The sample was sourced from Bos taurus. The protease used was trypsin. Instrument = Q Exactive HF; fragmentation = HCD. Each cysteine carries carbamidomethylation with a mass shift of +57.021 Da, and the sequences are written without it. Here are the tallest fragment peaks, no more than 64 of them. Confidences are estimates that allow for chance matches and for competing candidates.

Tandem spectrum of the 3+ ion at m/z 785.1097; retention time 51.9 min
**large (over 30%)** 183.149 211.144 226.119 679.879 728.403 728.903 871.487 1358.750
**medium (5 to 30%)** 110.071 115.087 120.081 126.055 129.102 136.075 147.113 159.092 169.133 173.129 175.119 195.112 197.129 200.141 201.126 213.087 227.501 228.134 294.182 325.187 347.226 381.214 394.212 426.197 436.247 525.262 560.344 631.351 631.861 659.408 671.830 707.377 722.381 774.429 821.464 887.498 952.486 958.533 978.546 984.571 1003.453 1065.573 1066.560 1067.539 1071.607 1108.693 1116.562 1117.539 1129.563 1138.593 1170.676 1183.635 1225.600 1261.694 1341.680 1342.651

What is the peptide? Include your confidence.
VKAPSFGISAPQVSIPDVNVSLK
Assignment confidence: 0.99

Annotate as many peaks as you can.
147.11 -> y1; 347.23 -> y3; 560.34 -> y5; 659.41 -> y6; 774.43 -> y7; 871.49 -> y8; 436.25 -> y8^2; 984.57 -> y9; 1071.61 -> y10; 1170.68 -> y11; 887.50 -> b9; 958.53 -> b10; 1183.64 -> b12; 129.10 -> y1-H2O; 211.14 -> b2-NH3; 325.19 -> int PQV; 426.20 -> int PDVN; 525.26 -> int PDVNV; 120.08 -> immonium F
Likely co-fragmented peptide: IPPPVIMVQNVSFK (2+, m/z 784.95): 294.18 -> y2; 381.21 -> y3; 722.38 -> y6; 952.49 -> y8; 1065.57 -> y9; 1261.69 -> y11; 1358.75 -> y12